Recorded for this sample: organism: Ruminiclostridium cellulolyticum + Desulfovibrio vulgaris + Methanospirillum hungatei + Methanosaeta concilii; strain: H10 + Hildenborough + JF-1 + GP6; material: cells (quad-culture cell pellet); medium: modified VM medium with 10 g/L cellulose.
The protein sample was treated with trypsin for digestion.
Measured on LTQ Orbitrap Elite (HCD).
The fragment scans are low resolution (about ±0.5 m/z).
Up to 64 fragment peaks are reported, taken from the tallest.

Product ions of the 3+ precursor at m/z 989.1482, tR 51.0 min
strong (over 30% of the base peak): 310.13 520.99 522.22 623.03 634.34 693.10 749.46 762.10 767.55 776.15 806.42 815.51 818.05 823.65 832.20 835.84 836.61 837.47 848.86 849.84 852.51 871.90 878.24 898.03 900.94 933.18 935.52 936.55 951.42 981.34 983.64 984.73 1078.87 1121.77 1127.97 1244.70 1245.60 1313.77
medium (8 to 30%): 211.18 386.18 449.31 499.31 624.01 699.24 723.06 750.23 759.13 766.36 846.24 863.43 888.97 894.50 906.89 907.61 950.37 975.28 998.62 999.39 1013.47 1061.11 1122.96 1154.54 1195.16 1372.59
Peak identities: y6+ (634.34), y7+ +D (749.46), y8+ +S (836.61), y9+ +V (935.52), y12+ +PLV (1244.70), y12++ (623.03), b8+ (852.51), b14++ (767.55), b2-H2O+ (211.18), y16++ or b15++ (818.05), y8+ isotope (837.47), y12+ isotope (1245.60)
What it could be: {"IDLGPNIETYNTAMTSPLVVSDLN[Deamidated]SDGK": 0.75}
Measured neutral mass: 2964.423 Da